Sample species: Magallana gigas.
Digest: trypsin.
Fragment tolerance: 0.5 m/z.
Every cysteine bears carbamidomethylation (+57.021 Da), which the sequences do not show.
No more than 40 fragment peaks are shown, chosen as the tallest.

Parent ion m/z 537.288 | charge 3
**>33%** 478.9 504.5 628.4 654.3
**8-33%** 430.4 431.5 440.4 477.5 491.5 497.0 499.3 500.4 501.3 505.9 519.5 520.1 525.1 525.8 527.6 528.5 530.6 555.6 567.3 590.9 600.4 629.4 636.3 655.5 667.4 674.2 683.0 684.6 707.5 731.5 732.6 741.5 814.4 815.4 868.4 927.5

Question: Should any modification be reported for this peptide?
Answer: No reportable modification.

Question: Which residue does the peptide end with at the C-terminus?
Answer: K, that is, lysine.

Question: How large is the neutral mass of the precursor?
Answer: Subtract 1.00728 from the m/z and multiply the result by 3: 1608.842 Da.

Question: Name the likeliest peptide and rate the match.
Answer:
  HAIMNSPQMVAALVK (99%)

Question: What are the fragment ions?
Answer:
* 478.9 = y(9)²⁺
* 654.3 = b(6)
* 732.6 = b(14)²⁺
* 731.5 = y(7)
* 600.4 = y(6)
* 501.3 = y(5)
* 505.9 = b(9)²⁺
* 683.0 = b(13)²⁺
* 555.6 = b(10)²⁺
* 655.5 = b(6) M+1
* 567.3 = b(5)
* 430.4 = y(4) or y(8)²⁺
* 440.4 = b(8)²⁺
* 590.9 = b(11)²⁺

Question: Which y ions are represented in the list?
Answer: y5, y6, y7 and y9.

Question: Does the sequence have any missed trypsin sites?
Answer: Missed sites: 0.

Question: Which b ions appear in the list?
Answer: b5, b6, b8, b9, b10, b11, b13 and b14.

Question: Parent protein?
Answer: Catenin beta (CGI_10013025, K1QWZ8), residues 212 to 226; it is shared, with other genes numbering 2.